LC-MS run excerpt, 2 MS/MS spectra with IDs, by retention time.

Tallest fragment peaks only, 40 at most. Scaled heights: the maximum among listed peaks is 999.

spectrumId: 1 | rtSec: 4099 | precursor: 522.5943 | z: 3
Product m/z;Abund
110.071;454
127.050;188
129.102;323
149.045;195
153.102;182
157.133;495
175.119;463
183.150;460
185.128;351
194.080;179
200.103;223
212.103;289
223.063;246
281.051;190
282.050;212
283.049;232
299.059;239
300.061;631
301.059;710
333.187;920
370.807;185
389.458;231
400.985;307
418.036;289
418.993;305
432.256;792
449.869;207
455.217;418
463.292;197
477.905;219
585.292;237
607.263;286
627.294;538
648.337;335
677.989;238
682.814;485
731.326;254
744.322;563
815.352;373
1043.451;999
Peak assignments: 1043.451 = y(9); 744.322 = y(6); 627.294 = y(11)^2; 157.133 = a(2); 682.814 = y(12)-17^2; 175.119 = y(1); 110.071 = imm(H); 815.352 = y(7); 185.128 = b(2); 607.263 = y(5)
Call: LAQPLPMAHC(cam)ANSR - 98%
Calculated mass: 1564.7603 Da
Precursor mass error: +0.5 ppm

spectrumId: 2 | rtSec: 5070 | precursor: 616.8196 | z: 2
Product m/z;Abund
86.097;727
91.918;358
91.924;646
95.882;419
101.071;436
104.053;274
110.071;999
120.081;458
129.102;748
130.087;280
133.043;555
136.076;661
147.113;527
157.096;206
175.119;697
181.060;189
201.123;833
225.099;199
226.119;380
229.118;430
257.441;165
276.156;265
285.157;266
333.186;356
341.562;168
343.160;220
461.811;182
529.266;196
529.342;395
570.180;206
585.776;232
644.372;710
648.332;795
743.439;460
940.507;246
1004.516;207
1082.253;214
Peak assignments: 201.123 = a(2); 86.097 = imm(L/I); 644.372 = y(5); 175.119 = y(1); 743.439 = y(6); 101.071 = imm(Q); 229.118 = b(2); 529.342 = y(4); 104.053 = imm(M); 343.160 = b(3); 1004.516 = y(8)
Call: VENM(ox)VDQLLR - 95%
Calculated mass: 1231.6231 Da
Precursor mass error: +1.3 ppm

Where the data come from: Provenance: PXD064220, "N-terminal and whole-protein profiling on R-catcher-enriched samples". In terms of species, the sample is from Homo sapiens. Digestion: trypsin. Peptides were fragmented with HCD and the spectra were recorded on Q Exactive.